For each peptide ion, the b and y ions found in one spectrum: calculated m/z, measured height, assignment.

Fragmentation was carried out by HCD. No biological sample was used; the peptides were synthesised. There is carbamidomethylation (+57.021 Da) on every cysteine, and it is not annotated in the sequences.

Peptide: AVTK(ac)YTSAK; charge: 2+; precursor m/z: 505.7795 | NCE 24
147.113 3 y1
171.113 34 b2
218.150 2 y2
272.160 11 b3
305.182 6 y3
370.203 2 y6^2
406.230 8 y4
420.727 88 y7^2
442.266 2 b4
470.261 10 y8^2
569.293 27 y5
605.329 1 b5
706.377 1 b6
739.398 17 y6
840.446 100 y7
939.515 1 y8

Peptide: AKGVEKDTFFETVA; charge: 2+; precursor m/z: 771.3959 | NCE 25
189.123 11 y2
200.139 13 b2
290.171 5 y3
356.229 5 b4
419.214 2 y4
485.272 9 b5
562.293 9 b10^2
626.814 25 b11^2
677.338 100 b12^2
726.872 63 b13^2
728.394 5 b7
735.877 4 y13^2
976.510 9 b9
1123.578 11 b10
1186.563 4 y10
1252.621 20 b11
1342.652 6 y12
1353.668 6 b12

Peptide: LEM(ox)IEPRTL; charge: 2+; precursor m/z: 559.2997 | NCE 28
243.134 31 b2
389.251 3 y3
390.169 38 b3
438.236 38 y7^2
486.303 100 y4
493.752 3 b8^2
502.758 10 y8^2
503.253 11 b4
615.346 50 y5
632.296 6 b5
728.430 47 y6
875.466 45 y7
986.498 3 b8
1004.508 7 y8

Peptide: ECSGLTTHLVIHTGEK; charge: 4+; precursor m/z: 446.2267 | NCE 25
147.113 6 y1
286.145 7 y5^2
290.081 5 b2
333.177 4 y3
342.687 5 y6^2
345.198 7 y9^3
378.880 4 y10^3
392.222 4 y7^2
412.563 53 y11^3
434.225 14 y4
448.764 4 y8^2
450.258 21 y12^3
469.265 53 y13^3
498.275 100 y14^3
517.293 19 y9^2
545.931 4 b15^3
551.619 5 y15^3
567.817 19 y10^2
571.283 10 y5
618.341 64 y11^2
674.883 19 y12^2
684.367 9 y6
703.394 18 y13^2
746.910 1 y14^2
783.436 8 y7
896.520 4 y8

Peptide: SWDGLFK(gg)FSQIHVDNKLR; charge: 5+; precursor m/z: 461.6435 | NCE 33
175.119 38 y1
265.674 47 y4^2
274.119 38 b2
288.203 37 y2
372.722 14 y6^2
389.146 9 b3
416.298 9 y3
441.251 64 y7^2
446.167 15 b4
452.918 10 y11^3
497.793 22 y8^2
530.341 26 y4
533.630 14 y12^3
561.823 11 y9^2
582.653 15 y13^3
605.339 100 y10^2
645.368 54 y5
678.873 90 y11^2
744.436 56 y6
799.942 8 y12^2
881.495 55 y7
994.579 12 y8

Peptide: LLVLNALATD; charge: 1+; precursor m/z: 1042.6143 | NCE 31
227.175 80 b2
235.092 8 y2
306.130 3 y3
326.244 96 b3
419.214 2 y4
439.328 16 b4
553.371 15 b5
604.294 3 y6
624.408 100 b6
717.378 3 y7
737.492 14 b7
808.529 7 b8

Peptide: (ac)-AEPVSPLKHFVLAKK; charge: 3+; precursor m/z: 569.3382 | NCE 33
114.055 36 b1
147.113 39 y1
243.098 11 b2
275.208 16 y2
340.150 6 b3
346.245 14 y3
421.766 15 y7^2
459.329 14 y4
485.813 5 y8^2
542.355 5 y9^2
558.397 13 y5
590.882 45 y10^2
634.398 100 y11^2
683.932 24 y12^2
705.466 16 y6
732.458 95 y13^2
842.525 20 y7
970.620 7 y8
1083.704 3 y9
1180.756 14 y10
1267.788 6 y11

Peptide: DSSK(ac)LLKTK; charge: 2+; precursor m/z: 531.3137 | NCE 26
147.113 20 y1
203.066 14 b2
248.160 44 y2
376.255 38 y3
386.768 9 y6^2
430.284 72 y7^2
458.261 4 b8^2
460.204 14 b4
473.800 100 y8^2
489.340 35 y4
573.288 25 b5
602.424 45 y5
686.372 16 b6
772.529 22 y6
814.467 3 b7
859.561 28 y7
915.515 18 b8

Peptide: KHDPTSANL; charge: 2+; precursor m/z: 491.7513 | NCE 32
132.102 60 y1
246.145 63 y2
266.161 44 b2
333.664 9 b6^2
369.182 43 b7^2
381.188 100 b3
426.204 31 b8^2
579.289 17 b5
602.314 21 y6
666.321 22 b6
737.358 100 b7
851.401 55 b8

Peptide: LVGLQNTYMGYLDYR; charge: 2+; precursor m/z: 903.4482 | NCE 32
175.119 9 y1
213.160 23 b2
270.181 51 b3
338.182 100 y2
383.265 7 b4
453.209 11 y3
566.293 10 y4
625.367 1 b6
712.319 1 y11^2
729.357 9 y5
786.378 46 y6
889.478 1 b8
917.419 49 y7
1080.482 48 y8
1181.530 34 y9
1295.573 65 y10
1423.631 40 y11
1536.715 5 y12
1593.737 26 y13

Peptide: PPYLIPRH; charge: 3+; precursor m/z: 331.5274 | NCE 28
195.113 2 b2
261.661 4 y4^2
318.203 3 y5^2
358.176 7 b3
399.735 2 y6^2
409.231 6 y3
448.261 17 y7^2
471.260 4 b4
522.315 100 y4
635.399 59 y5
798.462 59 y6

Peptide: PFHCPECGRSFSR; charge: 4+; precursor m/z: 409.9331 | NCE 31
175.119 14 y1
191.597 6 b3^2
245.128 2 b2
262.151 4 y2
271.613 4 b4^2
355.191 7 y6^2
365.838 13 y9^3
382.187 21 b3
384.660 2 b6^2
409.219 5 y3
419.182 3 y10^3
435.206 42 y7^2
459.194 2 b11^3
464.868 18 y11^3
496.251 7 y4
499.727 31 y8^2
513.891 8 y12^3
542.218 6 b4
548.254 100 y9^2
628.269 47 y10^2
696.798 2 y11^2